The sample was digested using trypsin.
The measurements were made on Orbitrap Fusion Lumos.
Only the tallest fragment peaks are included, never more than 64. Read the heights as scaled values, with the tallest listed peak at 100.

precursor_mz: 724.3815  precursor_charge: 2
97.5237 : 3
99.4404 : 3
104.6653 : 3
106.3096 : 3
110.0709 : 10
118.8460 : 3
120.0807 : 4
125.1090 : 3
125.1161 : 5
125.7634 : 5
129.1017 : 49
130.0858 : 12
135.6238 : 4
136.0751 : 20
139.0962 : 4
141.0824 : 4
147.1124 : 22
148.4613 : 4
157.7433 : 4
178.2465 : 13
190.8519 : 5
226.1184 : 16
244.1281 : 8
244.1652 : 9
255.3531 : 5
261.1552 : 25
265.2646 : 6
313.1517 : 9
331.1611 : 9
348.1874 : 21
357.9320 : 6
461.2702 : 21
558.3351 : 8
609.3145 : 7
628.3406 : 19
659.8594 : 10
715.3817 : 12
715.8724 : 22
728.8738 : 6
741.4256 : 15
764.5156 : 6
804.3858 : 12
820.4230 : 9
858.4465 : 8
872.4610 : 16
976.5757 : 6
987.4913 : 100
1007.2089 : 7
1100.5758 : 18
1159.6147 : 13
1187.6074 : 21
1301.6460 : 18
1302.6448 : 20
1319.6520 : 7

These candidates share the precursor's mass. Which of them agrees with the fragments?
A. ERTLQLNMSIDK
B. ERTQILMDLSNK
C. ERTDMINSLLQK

The answer is B, ERTQILMDLSNK.

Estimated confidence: 99%
Annotation: 129.1017: y1-H2O; 130.0858: y1-NH3; 147.1124: y1; 244.1281: y2-NH3; 261.1552: y2; 331.1611: y3-NH3; 348.1874: y3; 461.2702: y4; 628.3406: b5; 659.8594: y11^2; 715.3817: precursor-H2O^2; 715.8724: precursor-NH3^2; 741.4256: b6; 820.4230: y7; 872.4610: b7; 987.4913: b8; 1100.5758: b9; 1159.6147: a10; 1187.6074: b10; 1301.6460: b11; 1302.6448: b11+i